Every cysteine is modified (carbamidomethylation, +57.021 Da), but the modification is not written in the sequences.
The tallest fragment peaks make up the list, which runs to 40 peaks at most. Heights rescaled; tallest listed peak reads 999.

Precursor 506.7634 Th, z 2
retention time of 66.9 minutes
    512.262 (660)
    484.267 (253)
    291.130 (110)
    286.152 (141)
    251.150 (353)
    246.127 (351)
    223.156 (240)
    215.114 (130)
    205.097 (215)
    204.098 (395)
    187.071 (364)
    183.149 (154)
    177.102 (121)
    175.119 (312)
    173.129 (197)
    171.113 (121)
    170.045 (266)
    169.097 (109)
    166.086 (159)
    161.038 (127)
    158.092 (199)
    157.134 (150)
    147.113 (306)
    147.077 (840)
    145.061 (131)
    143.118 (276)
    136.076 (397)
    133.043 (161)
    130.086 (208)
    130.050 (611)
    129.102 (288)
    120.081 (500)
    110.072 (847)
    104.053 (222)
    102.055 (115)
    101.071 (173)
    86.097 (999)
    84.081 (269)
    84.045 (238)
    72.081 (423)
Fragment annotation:
imm. L/I: 86.097
imm. H: 110.072
y1: 147.077
b5: 512.262
y1-NH3: 130.050
imm. F: 120.081
y2: 204.098
y2-NH3: 187.071
b2: 251.150
LG-CO internal: 143.118
a5: 484.267
a2: 223.156
imm. Q-NH3: 84.045
GF internal: 205.097
imm. Q: 101.071
SG internal: 145.061
LG internal: 171.113
GF-CO internal: 177.102
y3: 291.130
Top candidate: HLGGFPISGQ 0.99
Modified residues: none; Molecular formula: C46H69N13O13; Calculated monoisotopic mass: 1011.5138 Da; Share of listed intensity explained: 61%; Protein's organism: Staphylococcus aureus; Measured neutral mass: 1011.512 Da; Cleavage: one end was not made by the enzyme; Order not fixed by the main ion series: H1-L2, G3-F5, P6-I7

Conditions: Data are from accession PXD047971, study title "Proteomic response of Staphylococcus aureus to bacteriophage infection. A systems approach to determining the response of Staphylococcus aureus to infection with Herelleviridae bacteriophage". The sample derives from Staphylococcus aureus. Sample details: strain: SA191REV (sequence type 239); material: cells; medium: LB. Digested with trypsin. Mass spectrometer: Q Exactive HF.